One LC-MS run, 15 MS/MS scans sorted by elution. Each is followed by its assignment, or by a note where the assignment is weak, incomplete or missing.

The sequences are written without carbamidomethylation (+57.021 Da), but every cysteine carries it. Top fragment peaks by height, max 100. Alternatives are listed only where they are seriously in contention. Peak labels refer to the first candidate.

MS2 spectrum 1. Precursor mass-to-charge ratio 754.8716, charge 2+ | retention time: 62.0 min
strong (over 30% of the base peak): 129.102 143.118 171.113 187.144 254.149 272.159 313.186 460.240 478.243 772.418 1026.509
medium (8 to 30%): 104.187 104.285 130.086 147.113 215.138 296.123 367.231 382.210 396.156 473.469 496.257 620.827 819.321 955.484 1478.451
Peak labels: y1-18 at 129.102, y1-17 at 130.086, a2 at 143.118, y1 at 147.113, b2 at 171.113, int(TI-28) at 187.144, int(TI) at 215.138, b3-18 at 254.149, b3 at 272.159, int(PSK) at 313.186, b4-18 at 367.231, y4 at 460.240, y9-98(2+) at 478.243, y12-98(2+) at 620.827, y7 at 772.418, y9-98 at 955.484
Leading candidate: AVTIANS[Phospho]PSKPSEK (confidence 99%)
Share of listed intensity explained: 83%
Organism: Homo sapiens
Neutral mass: 1507.729 Da
Order taken from the database: A1-V2, I4-S7, P8-K10, P11-E13

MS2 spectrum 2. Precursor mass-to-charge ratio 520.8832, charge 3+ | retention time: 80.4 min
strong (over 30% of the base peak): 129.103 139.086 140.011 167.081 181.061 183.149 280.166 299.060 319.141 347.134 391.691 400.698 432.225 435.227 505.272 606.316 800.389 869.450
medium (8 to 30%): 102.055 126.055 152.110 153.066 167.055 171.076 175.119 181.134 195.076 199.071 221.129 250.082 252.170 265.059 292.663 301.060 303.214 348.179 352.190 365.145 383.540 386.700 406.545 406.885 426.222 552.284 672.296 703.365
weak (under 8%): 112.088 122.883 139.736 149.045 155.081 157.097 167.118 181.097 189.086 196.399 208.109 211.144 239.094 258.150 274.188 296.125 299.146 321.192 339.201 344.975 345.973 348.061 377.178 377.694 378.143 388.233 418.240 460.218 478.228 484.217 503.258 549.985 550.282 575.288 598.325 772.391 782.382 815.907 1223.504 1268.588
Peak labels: a1 at 102.055, R-17 immonium at 112.088, y1-18 at 129.103, y2(2+) at 152.110, a2 at 189.086, b2-18 at 199.071, y2 at 303.214, y6(2+) at 352.190, int(S[Phospho]PI) at 378.143, y7-98(2+) at 386.700, y3 at 418.240, y8-98(2+) at 435.227, int(TSDR) at 460.218, y8(2+) at 484.217, y4 at 505.272, y5 at 606.316, y6 at 703.365, y7-98 at 772.391, y8-98 at 869.450
Leading candidate: ESS[Phospho]PIPS[Phospho]PTSDRK (confidence 75%); ES[Phospho]SPIPS[Phospho]PTSDRK (confidence 25%)
Too few site-determining ions to place the modification firmly.
Organism: Homo sapiens
Neutral mass: 1559.628 Da

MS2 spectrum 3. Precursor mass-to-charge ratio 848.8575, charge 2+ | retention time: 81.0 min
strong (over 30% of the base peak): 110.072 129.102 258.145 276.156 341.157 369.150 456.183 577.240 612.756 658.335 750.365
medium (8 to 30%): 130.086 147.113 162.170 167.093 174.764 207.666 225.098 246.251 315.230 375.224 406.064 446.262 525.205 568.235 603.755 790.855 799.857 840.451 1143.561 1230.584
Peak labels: H immonium at 110.072, y1-18 at 129.102, y1-17 at 130.086, y1 at 147.113, int(HS) at 225.098, y2-18 at 258.145, y2 at 276.156, a4 at 341.157, b4 at 369.150, y3 at 375.224, y4 at 446.262, b5 at 456.183, b6-18 at 525.205, b12-98(2+) at 577.240, b13-98(2+) at 612.756, y6 at 658.335, y8-98 at 840.451, y11-98 at 1143.561, y12-98 at 1230.584
Leading candidate: SSGHSSSELS[Phospho]PDAVEK (confidence 95%)
Share of listed intensity explained: 74%
Organism: Homo sapiens
Neutral mass: 1695.700 Da
Order taken from the database: S1-H4, S6-S10, P11-D12

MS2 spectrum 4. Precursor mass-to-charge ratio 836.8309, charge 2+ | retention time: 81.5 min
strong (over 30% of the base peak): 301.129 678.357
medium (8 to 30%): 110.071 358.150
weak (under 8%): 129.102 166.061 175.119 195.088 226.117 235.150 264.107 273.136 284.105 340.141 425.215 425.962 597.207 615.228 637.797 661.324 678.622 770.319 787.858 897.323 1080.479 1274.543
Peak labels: H immonium at 110.071, y1 at 175.119, int(HG) at 195.088, a2 at 273.136, b2 at 301.129, b3-18 at 340.141, b3 at 358.150, y3 at 425.215, y6-17 at 661.324, y6 at 678.357, b8-98 at 897.323, y10-98 at 1080.479
Leading candidate: YHGHS[Phospho]MSDPGVSYR (confidence 45%); YHGHSMS[Phospho]DPGVSYR (confidence 45%)
Too few site-determining ions to place the modification firmly.
Neutral mass: 1671.647 Da

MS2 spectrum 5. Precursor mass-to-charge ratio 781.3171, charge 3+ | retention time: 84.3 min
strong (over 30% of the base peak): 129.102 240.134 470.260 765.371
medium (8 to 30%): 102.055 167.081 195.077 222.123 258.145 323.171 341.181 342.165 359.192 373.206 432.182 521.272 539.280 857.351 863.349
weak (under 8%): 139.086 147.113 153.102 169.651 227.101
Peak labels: a1 at 102.055, y1-18 at 129.102, y1 at 147.113, int(EP) at 227.101, b2-18 at 240.134, b2 at 258.145, b3-18 at 341.181, b3-17 at 342.165, b3 at 359.192, y3 at 373.206, y7(2+) at 432.182, y4 at 470.260, y5-98 at 539.280, y7-98 at 765.371, y7 at 863.349
Leading candidate: EKTPS[Phospho]PKEEDEEPES[Phospho]PPEK (confidence 85%)
Share of listed intensity explained: 82%
Organism: Homo sapiens
Neutral mass: 2340.929 Da
Order taken from the database: E1-K2, P4-E12, P13-S15, P17-E18

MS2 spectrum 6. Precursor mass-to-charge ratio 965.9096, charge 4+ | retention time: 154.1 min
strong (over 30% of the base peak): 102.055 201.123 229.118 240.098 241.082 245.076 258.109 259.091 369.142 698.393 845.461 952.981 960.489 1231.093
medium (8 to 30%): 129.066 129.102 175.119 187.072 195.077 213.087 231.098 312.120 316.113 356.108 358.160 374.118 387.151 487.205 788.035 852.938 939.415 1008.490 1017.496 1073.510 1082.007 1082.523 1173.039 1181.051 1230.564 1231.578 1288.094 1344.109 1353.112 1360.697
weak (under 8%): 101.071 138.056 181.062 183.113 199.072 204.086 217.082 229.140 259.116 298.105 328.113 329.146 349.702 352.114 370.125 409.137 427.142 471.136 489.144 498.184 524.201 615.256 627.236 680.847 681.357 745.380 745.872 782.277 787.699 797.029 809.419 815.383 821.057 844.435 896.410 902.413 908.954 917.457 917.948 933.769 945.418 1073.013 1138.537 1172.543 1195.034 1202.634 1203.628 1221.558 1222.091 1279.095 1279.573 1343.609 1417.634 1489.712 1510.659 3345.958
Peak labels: Q immonium at 101.071, E immonium at 102.055, y1 at 175.119, int(AD) at 187.072, int(ES-18) at 199.072, a2 at 201.123, int(ES) at 217.082, b2 at 229.118, int(EE-28) at 231.098, int(EQ-18) at 240.098, int(EE-18) at 241.082, int(DE) at 245.076, int(EQ) at 258.109, int(EE) at 259.091, int(EAD-18) at 298.105, int(EAD) at 316.113, int(QEA) at 329.146, y6(2+) at 349.702, int(DEE-18) at 356.108, b3 at 358.160, int(EEQ-18) at 369.142, int(DEE) at 374.118, int(EEQ) at 387.151, b4 at 487.205, int(DEED) at 489.144, b5 at 615.256, y12(2+) at 680.847, y6 at 698.393, y14(2+) at 809.419, y7 at 845.461, y15(2+) at 852.938, y16(2+) at 917.457, y17(2+) at 952.981, y8 at 960.489, y18-18(2+) at 1008.490, y18(2+) at 1017.496, y19-18(2+) at 1073.013, y19-17(2+) at 1073.510, y21-98(2+) at 1181.051, y10 at 1202.634, y10 M+1 at 1203.628, y22(2+) at 1279.573, y23-98(2+) at 1288.094, y12 at 1360.697
Leading candidate: VEEEQEADEEDVS[Phospho]EEEAESKEGTNKDFPQNAIR (confidence 99%)
Share of listed intensity explained: 69%
Organism: Homo sapiens
Neutral mass: 3859.609 Da
Order taken from the database: V1-E2, E6-D11, V12-E15, K20-E21, G22-T23, N24-K25, P28-I32

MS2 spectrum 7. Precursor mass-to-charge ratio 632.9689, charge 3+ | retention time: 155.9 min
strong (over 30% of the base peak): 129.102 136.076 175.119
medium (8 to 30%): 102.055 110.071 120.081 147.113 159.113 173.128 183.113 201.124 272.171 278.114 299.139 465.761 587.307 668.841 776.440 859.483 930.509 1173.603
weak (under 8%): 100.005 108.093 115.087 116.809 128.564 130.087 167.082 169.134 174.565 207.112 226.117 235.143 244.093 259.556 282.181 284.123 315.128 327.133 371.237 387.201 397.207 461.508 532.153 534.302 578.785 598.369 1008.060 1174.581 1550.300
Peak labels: E immonium at 102.055, Y immonium at 136.076, a2 at 173.128, y1 at 175.119, b2-18 at 183.113, b2 at 201.124, int(NE) at 244.093, y2 at 272.171, int(YN) at 278.114, b3-18 at 282.181, int(YY-28) at 299.139, int(NEA) at 315.128, int(YY) at 327.133, y3 at 371.237, y9-98(2+) at 465.761, y4 at 534.302, y11-98(2+) at 587.307, y12-98(2+) at 668.841, y7 at 776.440, y8-98 at 859.483, y9-98 at 930.509, y11-98 at 1173.603
Leading candidate: ISVYYNEAT[Phospho]GGKYVPR (confidence 99%)
Share of listed intensity explained: 65%
Organism: Homo sapiens
Neutral mass: 1895.885 Da
Order taken from the database: I1-S2, V3-T9, G10-K12

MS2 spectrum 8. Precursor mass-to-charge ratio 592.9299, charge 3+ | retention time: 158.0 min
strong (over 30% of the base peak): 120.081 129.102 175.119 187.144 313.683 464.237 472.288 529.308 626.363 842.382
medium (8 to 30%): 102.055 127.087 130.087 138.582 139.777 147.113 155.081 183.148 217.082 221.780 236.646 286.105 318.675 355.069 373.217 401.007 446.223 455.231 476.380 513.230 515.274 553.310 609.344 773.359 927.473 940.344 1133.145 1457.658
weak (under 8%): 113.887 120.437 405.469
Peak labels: int(PG-28) at 127.087, int(PG) at 155.081, y1 at 175.119, int(TD) at 217.082, y4(2+) at 236.646, y6(2+) at 313.683, y4 at 472.288, y5 at 529.308, y6 at 626.363, b7-98 at 773.359
Leading candidate: LMRSS[Phospho]TDS[Phospho]LPGPISR (confidence 30%); LMRS[Phospho]STDS[Phospho]LPGPISR (confidence 30%); LMRSST[Phospho]DS[Phospho]LPGPISR (confidence 20%)
Too few site-determining ions to place the modification firmly.
Organism: Homo sapiens
Neutral mass: 1775.768 Da

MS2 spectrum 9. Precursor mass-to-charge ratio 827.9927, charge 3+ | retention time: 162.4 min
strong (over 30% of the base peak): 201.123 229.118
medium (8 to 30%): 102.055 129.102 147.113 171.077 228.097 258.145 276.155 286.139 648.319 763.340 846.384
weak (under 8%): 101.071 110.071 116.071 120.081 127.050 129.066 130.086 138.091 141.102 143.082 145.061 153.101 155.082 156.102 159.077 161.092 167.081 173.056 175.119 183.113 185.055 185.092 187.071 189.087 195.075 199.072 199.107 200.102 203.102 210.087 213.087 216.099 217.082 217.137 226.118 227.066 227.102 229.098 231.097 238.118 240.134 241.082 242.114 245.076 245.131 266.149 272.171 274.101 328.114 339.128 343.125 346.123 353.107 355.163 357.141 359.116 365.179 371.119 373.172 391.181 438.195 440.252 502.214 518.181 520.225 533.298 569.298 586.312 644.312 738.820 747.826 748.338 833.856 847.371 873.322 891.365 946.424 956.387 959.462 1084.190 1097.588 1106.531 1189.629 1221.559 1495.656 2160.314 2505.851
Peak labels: E immonium at 102.055, F immonium at 120.081, int(GS-18) at 127.050, y1-18 at 129.102, y1-17 at 130.086, int(GS) at 145.061, y1 at 147.113, int(GT) at 159.077, int(ST-28) at 161.092, int(ST-18) at 171.077, int(DG) at 173.056, int(ST) at 189.087, int(TD-18) at 199.072, a2 at 201.123, int(TE-28) at 203.102, int(TE-18) at 213.087, int(TD) at 217.082, int(ED-18) at 227.066, b2 at 229.118, int(TE) at 231.097, int(ED) at 245.076, a3 at 258.145, int(DGT) at 274.101, y2 at 276.155, b3 at 286.139, int(TED-18) at 328.114, int(TED) at 346.123, b4-18 at 355.163, b4 at 373.172, y3 at 391.181, y4-18 at 502.214, y4 at 520.225, y5 at 648.319, y13-98(2+) at 747.826, y6 at 763.340, y15-98(2+) at 833.856, y7-98 at 846.384, y16-98(2+) at 891.365, y8-98 at 959.462, y9-98 at 1106.531, y10-98 at 1221.559
Leading candidate: DLGSTEDGDGTDDFLT[Phospho]DKEDEK (confidence 98%)
Share of listed intensity explained: 68%
Organism: Homo sapiens
Neutral mass: 2480.956 Da
Order taken from the database: D1-L2, T5-T16

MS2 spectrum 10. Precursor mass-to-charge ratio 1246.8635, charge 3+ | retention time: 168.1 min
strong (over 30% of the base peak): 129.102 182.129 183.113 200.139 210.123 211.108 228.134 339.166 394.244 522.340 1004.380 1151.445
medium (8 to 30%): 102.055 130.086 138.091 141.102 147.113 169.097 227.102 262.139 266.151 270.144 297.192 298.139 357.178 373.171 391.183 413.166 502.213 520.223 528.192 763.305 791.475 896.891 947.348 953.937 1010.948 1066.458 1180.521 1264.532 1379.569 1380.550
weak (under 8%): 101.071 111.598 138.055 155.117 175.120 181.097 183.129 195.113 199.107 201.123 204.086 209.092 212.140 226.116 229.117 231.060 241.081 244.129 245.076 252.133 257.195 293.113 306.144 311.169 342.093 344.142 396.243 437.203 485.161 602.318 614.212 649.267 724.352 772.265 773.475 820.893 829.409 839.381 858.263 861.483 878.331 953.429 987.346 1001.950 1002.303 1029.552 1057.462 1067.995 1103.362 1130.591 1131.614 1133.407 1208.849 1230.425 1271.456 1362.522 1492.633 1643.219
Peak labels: a1 at 101.071, E immonium at 102.055, y1-18 at 129.102, y1-17 at 130.086, int(PA-28) at 141.102, y1 at 147.113, int(PA) at 169.097, int(TP-18) at 181.097, int(PP) at 195.113, int(TP) at 199.107, a2 at 200.139, int(VE-28) at 201.123, int(EP-18) at 209.092, b2-18 at 210.123, b2-17 at 211.108, int(EP) at 227.102, b2 at 228.134, int(VE) at 229.117, int(DD) at 231.060, y2-18 at 244.129, int(ED) at 245.076, int(PAT-18) at 252.133, int(KK) at 257.195, y2 at 262.139, int(PPA) at 266.151, int(PAT) at 270.144, int(PAK) at 297.192, int(PAE) at 298.139, b3-18 at 339.166, b3 at 357.178, y3-18 at 373.171, y3 at 391.183, int(PPAK) at 394.244, int(PAED) at 413.166, b4-17 at 437.203, y4-18 at 502.213, y4 at 520.223, int(PPAKK) at 522.340, int(PAEDD) at 528.192, y5 at 649.267, y6 at 763.305, b16-17(2+) at 829.409, b8-17 at 861.483, y7 at 878.331, y8-98 at 947.348, y9-98 at 1004.380, b20-17(2+) at 1066.458, y10-98 at 1151.445, b22-17(2+) at 1180.521, y11-98 at 1264.532, y11 at 1362.522, y12-98 at 1379.569, y13-98 at 1492.633
Leading candidate: QVEPPAKKPATPAEDDEDDDIDLFGS[Phospho]DNEEEDK (confidence 90%)
Share of listed intensity explained: 73%
Organism: Homo sapiens
Neutral mass: 3737.569 Da
Order taken from the database: Q1-V2, P4-D22, L23-S26

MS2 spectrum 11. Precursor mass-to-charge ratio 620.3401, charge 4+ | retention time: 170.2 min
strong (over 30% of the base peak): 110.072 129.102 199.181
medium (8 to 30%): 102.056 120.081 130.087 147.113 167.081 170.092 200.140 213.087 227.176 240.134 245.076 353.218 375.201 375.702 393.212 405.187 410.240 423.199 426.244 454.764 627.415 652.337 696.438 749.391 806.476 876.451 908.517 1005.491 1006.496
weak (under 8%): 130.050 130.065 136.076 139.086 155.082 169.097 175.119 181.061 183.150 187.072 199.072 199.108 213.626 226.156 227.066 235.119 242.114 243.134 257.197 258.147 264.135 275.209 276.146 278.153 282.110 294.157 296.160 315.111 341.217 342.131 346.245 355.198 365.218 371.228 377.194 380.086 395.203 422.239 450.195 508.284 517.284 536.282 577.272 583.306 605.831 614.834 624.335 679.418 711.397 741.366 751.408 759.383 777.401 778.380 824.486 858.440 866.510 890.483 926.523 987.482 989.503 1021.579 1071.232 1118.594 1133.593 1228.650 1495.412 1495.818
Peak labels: E immonium at 102.056, H immonium at 110.072, y1-18 at 129.102, y1-17 at 130.087, y1 at 147.113, a2 at 199.181, b2 at 227.176, int(GSL-18) at 240.134, int(PGS) at 242.114, y2-18 at 257.197, int(GSL) at 258.147, y2 at 275.209, int(GVH) at 294.157, y3 at 346.245, int(PALA) at 353.218, int(PGSL) at 355.198, int(EKL) at 371.228, int(PDS[Phospho]) at 380.086, b8-18(2+) at 393.212, int(EGVH) at 423.199, y9-98(2+) at 454.764, int(PGSLVE) at 583.306, y11(2+) at 624.335, y6 at 627.415, y7-98 at 696.438, y21(3+) at 751.408, y7-17 at 777.401, y16-17(2+) at 858.440, y17-98(2+) at 866.510, b9 at 890.483, y9-98 at 908.517, y9 at 1006.496
Leading candidate: LIEGVHPGSLVEKLPDS[Phospho]PALAKK (confidence 90%)
Share of listed intensity explained: 56%
Organism: Homo sapiens
Neutral mass: 2477.331 Da
Order taken from the database: E3-S9, L10-E12, K13-L14, P15-S17, P18-L20

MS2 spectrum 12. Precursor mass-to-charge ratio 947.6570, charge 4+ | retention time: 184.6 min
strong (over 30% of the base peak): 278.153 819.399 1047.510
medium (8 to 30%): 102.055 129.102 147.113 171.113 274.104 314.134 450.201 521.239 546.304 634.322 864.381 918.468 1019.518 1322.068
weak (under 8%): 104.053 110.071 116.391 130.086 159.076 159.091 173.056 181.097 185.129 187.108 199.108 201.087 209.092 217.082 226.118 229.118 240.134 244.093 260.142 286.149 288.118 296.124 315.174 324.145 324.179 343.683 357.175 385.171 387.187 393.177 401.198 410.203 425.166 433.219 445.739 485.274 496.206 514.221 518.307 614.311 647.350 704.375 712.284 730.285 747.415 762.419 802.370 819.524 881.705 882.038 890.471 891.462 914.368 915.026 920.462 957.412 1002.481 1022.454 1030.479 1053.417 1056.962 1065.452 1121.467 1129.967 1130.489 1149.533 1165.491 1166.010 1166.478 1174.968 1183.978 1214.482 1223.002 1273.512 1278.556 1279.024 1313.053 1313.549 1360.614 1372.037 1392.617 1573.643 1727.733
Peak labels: E immonium at 102.055, M immonium at 104.053, H immonium at 110.071, y1-18 at 129.102, y1-17 at 130.086, y1 at 147.113, int(TG) at 159.076, W immonium at 159.091, int(PT-28) at 171.113, int(GD) at 173.056, int(PT-18) at 181.097, int(LA) at 185.129, int(PT) at 199.108, int(AE) at 201.087, int(TD) at 217.082, int(VE) at 229.118, int(EN) at 244.093, y2-18 at 260.142, int(TGD) at 274.104, y2 at 278.153, b2 at 286.149, int(TDA) at 288.118, int(PTD-18) at 296.124, int(PTD) at 314.134, b5-18(2+) at 315.174, int(WH) at 324.145, b5(2+) at 324.179, b6-18(2+) at 343.683, int(LAGD) at 357.175, int(PTDA) at 385.171, int(EEK) at 387.187, y3 at 393.177, b7-18(2+) at 401.198, b7(2+) at 410.203, b3 at 433.219, y4 at 450.201, a4 at 518.307, y5 at 521.239, b4 at 546.304, y6 at 634.322, b5 at 647.350, b6 at 704.375, y7 at 762.419, b7-17 at 802.370, b7 at 819.399, y15-98(2+) at 864.381, a8 at 890.471, y8 at 891.462, y23(3+) at 914.368, b8 at 918.468, y16-98(2+) at 957.412, a9 at 1019.518, b9-17 at 1030.479, b9 at 1047.510, y18-98(2+) at 1065.452, y19-98(2+) at 1129.967, y10 at 1149.533, y20-98(2+) at 1165.491, y20(2+) at 1214.482, y21-98(2+) at 1223.002, y23-98(2+) at 1322.068, y12 at 1392.617
Leading candidate: REFITGDVEPTDAESEWHS[Phospho]ENEEEEKLAGDMK (confidence 98%)
Share of listed intensity explained: 84%
Organism: Homo sapiens
Neutral mass: 3786.599 Da
Order taken from the database: R1-E2, P10-D12, A13-E20, N21-E22

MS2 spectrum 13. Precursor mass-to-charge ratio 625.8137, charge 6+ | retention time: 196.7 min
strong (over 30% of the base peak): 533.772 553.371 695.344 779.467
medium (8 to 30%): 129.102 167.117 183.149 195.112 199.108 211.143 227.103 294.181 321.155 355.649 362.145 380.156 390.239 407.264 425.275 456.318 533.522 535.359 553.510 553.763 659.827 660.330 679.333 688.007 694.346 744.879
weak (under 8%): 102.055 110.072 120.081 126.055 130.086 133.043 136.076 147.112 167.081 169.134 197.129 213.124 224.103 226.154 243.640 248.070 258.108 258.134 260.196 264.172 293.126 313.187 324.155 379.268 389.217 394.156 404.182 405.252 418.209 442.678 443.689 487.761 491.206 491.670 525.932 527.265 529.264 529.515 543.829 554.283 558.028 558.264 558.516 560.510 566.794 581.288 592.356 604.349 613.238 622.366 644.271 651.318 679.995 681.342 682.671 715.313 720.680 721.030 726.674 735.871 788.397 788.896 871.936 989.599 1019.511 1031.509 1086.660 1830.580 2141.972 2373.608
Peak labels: E immonium at 102.055, y1-18 at 129.102, y1-17 at 130.086, C(cam) immonium at 133.043, Y immonium at 136.076, y1 at 147.112, b2 at 226.154, int(ADA) at 258.108, y2 at 260.196, int(PPV) at 294.181, b3 at 313.187, int(PEP) at 324.155, int(KYP) at 389.217, y7(2+) at 390.239, int(PPPL) at 405.252, int(PPVL) at 407.264, y4 at 456.318, b8(2+) at 487.761, b15(3+) at 525.932, y10(2+) at 543.829, y5 at 553.371, b10(2+) at 566.794, y11(2+) at 592.356, b5 at 604.349, int(PPGS[Phospho]PP) at 613.238, int(PLCSAD) at 644.271, b12-17(2+) at 651.318, b12(2+) at 659.827, b12(2+) M+1 at 660.330, b13(2+) at 695.344, b14-18(2+) at 735.871, b14(2+) at 744.879, y7 at 779.467, b15(2+) at 788.397, b15(2+) M+1 at 788.896, y9 at 989.599, y10 at 1086.660
Leading candidate: KPSKYPLCSADAAVSTT[Phospho]PPGS[Phospho]PPPPPPLPEPPVLK (confidence 75%); KPSKYPLCSADAAVST[Phospho]TPPGS[Phospho]PPPPPPLPEPPVLK (confidence 15%); KPSKYPLCSADAAVST[Phospho]T[Phospho]PPGSPPPPPPLPEPPVLK (confidence 5%)
Too few site-determining ions to place the modification firmly.
Organism: Homo sapiens
Neutral mass: 3748.839 Da

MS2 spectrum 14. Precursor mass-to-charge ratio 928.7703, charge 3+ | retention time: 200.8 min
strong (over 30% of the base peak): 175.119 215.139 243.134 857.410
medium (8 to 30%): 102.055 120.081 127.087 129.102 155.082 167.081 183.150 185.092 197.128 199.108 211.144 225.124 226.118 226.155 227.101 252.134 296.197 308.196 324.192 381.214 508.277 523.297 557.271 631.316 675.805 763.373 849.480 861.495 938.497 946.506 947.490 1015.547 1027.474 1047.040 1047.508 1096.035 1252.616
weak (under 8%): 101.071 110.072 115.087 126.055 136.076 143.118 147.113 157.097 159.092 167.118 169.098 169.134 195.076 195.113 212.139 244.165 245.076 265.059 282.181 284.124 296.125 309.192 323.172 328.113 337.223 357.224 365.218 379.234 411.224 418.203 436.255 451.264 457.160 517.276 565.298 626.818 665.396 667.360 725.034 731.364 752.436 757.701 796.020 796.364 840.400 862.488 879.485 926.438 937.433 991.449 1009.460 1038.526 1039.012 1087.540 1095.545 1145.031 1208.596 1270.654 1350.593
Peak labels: Q immonium at 101.071, a1 at 102.055, F immonium at 120.081, int(GP-28) at 127.087, int(VG-28) at 129.102, int(GP) at 155.082, int(VG) at 157.097, int(PP-28) at 167.118, y1 at 175.119, int(PL-28) at 183.150, int(PP) at 195.113, int(PE-28) at 199.108, int(PL) at 211.144, a2 at 215.139, b2-18 at 225.124, int(PK) at 226.155, int(PE) at 227.101, b2 at 243.134, int(GPP) at 252.134, int(S[Phospho]P) at 265.059, int(PLA) at 282.181, int(PPL) at 308.196, b3-18 at 324.192, int(GPPL) at 365.218, int(PPLA) at 379.234, b4-18 at 381.214, int(PLAE) at 411.224, y3 at 418.203, int(PPLAE) at 508.277, y4 at 517.276, y11-98(2+) at 626.818, y5 at 631.316, y11(2+) at 675.805, y7-17 at 840.400, y7 at 857.410, y8-98 at 926.438, y9-98 at 1027.474, y18-98(2+) at 1047.508, y19-98(2+) at 1096.035, y19(2+) at 1145.031, y11-98 at 1252.616, y11 at 1350.593
Leading candidate: ELVGPPLAETVFT[Phospho]PKTS[Phospho]PENVQDR (confidence 80%); ELVGPPLAET[Phospho]VFTPKTS[Phospho]PENVQDR (confidence 5%)
Too few site-determining ions to place the modification firmly.
Organism: Homo sapiens
Neutral mass: 2783.289 Da

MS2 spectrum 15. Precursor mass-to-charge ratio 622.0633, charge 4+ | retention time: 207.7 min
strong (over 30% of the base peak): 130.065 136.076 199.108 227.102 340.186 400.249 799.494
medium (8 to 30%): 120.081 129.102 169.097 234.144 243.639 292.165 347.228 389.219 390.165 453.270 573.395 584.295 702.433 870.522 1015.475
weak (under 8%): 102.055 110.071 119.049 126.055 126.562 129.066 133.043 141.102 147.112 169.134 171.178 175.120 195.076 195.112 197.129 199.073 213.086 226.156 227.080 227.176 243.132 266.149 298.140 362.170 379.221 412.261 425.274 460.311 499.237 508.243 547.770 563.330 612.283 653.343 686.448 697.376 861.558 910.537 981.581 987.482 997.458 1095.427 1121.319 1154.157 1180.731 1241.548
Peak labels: E immonium at 102.055, y1-18 at 129.102, C(cam) immonium at 133.043, Y immonium at 136.076, y1 at 147.112, y2 at 234.144, int(APE) at 298.140, int(PEI) at 340.186, y3 at 347.228, int(PEY) at 390.165, y7(2+) at 400.249, int(PEII) at 453.270, y4 at 460.311, b9-98(2+) at 508.243, y5 at 573.395, b5-98 at 584.295, b6-98 at 697.376, y6 at 702.433, y7 at 799.494, y8 at 870.522, b9-98 at 1015.475
Leading candidate: GRTWT[Phospho]LCGTPEYLAPEIILSK (confidence 45%); GRT[Phospho]WTLCGTPEYLAPEIILSK (confidence 35%); GRTWTLCGT[Phospho]PEYLAPEIILSK (confidence 20%)
Too few site-determining ions to place the modification firmly.
Neutral mass: 2484.224 Da

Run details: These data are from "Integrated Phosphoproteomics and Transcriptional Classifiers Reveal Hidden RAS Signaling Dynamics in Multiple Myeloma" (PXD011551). The material is from Homo sapiens. Cells lysed in guanidine HCl, trypsin digested, desalted on C18, phosphopeptides enriched by Fe3+-IMAC; nanoLC 3.5 h gradient on C18, Q Exactive Plus, data-dependent HCD, label-free. Digestion enzyme: trypsin. Mass spectrometer Q Exactive Plus, fragmentation HCD.